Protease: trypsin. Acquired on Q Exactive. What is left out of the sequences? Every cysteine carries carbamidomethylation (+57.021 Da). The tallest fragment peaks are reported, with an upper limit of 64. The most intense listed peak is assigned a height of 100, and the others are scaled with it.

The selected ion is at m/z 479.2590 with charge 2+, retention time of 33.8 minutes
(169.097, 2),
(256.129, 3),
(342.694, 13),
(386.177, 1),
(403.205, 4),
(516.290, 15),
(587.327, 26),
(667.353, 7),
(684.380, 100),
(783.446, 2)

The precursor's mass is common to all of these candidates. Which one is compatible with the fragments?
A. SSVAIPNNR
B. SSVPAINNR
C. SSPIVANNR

The peptide is SSVPAINNR (B). Tally of matched b and y ions: 4 for A, 6 for B and 2 for C.

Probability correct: 99%
Identified fragments: int PA 169.097 | b3-H2O 256.129 | y6^2 342.694 | y3-NH3 386.177 | y3 403.205 | y4 516.290 | y5 587.327 | y6-NH3 667.353 | y6 684.380 | y7 783.446